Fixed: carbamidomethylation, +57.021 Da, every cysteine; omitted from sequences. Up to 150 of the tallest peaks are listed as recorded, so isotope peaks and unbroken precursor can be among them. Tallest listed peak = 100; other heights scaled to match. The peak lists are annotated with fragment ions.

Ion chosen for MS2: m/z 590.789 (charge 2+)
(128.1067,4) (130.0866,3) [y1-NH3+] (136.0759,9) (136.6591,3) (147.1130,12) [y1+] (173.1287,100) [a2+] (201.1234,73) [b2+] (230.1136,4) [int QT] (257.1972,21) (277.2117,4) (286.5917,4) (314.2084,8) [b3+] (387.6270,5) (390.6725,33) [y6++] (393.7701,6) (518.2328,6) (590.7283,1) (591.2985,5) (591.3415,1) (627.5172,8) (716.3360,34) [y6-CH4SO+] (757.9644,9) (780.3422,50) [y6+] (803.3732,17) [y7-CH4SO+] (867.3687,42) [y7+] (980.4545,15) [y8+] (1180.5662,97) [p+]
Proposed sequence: SILSPM[Oxidation]QTCK - 90%
Calculated mass: 1179.5628 Da | Matched intensity: 85% | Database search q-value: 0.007 | Source protein: Phospholipid scramblase (PLSCR, Q8IJH8) | Location: 47-56 | Species: Plasmodium falciparum | Precursor neutral mass: 1179.563 Da

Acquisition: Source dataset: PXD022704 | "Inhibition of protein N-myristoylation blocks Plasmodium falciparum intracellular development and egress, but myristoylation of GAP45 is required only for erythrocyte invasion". Sample origin: Plasmodium falciparum 3D7. Sample details: strain: 3D7; material: schizont-stage parasites (saponin-lysed infected erythrocytes); treatment: vehicle (DMSO); time: 11 hours labelling, 34 to 45 hours post-invasion; medium: RPMI 1640 with Albumax II; extract: YnMyr-labelled proteins, neutravidin enriched. The digesting enzyme was trypsin. Data acquired on Q Exactive.